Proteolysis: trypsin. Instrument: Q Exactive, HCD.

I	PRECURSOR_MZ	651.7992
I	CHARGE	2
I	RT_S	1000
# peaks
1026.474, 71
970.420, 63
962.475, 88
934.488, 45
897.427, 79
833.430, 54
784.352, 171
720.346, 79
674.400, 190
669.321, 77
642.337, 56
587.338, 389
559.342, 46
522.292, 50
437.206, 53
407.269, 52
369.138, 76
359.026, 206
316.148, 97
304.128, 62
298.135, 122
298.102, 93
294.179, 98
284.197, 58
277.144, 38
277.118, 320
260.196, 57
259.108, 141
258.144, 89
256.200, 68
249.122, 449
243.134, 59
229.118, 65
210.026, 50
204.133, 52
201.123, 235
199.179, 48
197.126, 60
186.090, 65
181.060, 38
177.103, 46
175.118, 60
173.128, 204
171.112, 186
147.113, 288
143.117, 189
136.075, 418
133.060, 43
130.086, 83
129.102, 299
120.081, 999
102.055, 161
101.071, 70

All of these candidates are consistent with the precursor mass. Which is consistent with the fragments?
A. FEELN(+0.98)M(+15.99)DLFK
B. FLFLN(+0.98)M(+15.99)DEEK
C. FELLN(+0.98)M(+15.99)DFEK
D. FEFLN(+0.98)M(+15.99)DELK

Answer: A

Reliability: secure
Fragment assignments: 120.081 immonium F, 249.122 a2, 277.118 b2, 129.102 y1-H2O, 147.113 y1, 784.352 y6, 102.055 immonium E, 259.108 b2-H2O, 294.179 y2, 962.475 y8-CH4SO, 130.086 y1-NH3, 897.427 y7, 669.321 y5, 1026.474 y8, 407.269 y3, 522.292 y4